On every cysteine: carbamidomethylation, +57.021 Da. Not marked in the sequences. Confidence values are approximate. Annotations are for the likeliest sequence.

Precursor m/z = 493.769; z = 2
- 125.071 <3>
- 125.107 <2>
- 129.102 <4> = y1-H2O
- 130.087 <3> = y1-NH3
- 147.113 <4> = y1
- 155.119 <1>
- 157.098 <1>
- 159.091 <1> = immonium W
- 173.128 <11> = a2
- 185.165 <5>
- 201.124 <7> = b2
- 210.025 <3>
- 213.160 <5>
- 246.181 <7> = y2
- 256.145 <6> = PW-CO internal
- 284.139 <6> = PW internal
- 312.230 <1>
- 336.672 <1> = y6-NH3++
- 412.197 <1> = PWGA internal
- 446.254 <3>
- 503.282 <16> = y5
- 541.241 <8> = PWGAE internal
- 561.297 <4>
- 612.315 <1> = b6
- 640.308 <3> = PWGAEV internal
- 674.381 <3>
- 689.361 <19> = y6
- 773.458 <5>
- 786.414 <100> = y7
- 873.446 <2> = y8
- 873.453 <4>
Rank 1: LSPWGAEVK, probability 0.99
Modified residues: none
Formula: C46H71N11O13
Theoretical neutral mass: 985.5233 Da
Bond coverage: 7 of 8
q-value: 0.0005
Species: Homo sapiens
Specificity: one end was not made by the enzyme
Residues whose order the peaks leave open: G5-A6

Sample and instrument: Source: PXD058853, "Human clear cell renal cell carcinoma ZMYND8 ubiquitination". The biological source of the sample is Homo sapiens. Proteolytic enzyme: trypsin. Run on LTQ Orbitrap Elite. Note that fragments of known charge are reported as if singly charged.